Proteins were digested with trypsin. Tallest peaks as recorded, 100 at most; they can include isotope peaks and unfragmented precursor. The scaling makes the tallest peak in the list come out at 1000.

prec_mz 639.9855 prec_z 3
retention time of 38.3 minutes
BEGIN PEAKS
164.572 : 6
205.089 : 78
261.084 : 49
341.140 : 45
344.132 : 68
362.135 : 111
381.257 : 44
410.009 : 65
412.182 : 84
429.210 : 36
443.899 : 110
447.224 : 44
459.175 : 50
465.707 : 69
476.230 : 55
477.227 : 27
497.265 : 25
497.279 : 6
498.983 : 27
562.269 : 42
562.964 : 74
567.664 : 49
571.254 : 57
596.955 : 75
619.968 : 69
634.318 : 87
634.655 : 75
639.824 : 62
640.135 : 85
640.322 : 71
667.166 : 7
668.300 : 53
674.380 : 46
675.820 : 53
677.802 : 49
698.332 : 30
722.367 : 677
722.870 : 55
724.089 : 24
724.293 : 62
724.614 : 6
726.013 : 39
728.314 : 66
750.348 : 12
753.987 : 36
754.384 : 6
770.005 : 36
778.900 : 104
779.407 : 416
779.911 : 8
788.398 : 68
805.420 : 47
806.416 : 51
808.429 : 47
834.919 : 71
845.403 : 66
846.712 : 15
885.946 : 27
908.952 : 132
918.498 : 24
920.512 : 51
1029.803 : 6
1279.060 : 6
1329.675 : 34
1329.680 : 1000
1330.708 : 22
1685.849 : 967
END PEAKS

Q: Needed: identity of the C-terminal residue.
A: Lysine [K].

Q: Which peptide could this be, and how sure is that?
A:
- TMEINPENAIMEELRK: 99%

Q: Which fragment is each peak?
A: y5+ 674.380, y6+ +M 805.420, y7+ +I 918.498, y11+ 1329.680, y12++ +N 722.367, y13++ +I 778.900, y14+ +E 1685.849, y15++ +M 908.952, b3+ +TME 362.135, y6-NH3+ 788.398, y14-NH3++ 834.919, b3-H2O+ 344.132, b5-H2O+ 571.254, b6-H2O+ 668.300, p-NH3+++ 634.318, int(PENA) 412.182, p-NH3+++ M+1 634.655, y12++ M+1 722.870

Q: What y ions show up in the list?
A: y5, y6, y7, y11, y12, y13, y14 and y15.

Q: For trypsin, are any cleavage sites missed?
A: Yes, 1: after R15.

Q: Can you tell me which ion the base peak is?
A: The ion at m/z 1329.680 is y11+, corresponding to the last 11 residues (PENAIMEELRK), charge 1+.

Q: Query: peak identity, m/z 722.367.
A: Assignment for m/z 722.367: y12++, i.e. the last 12 residues (NPENAIMEELRK), charge 2+.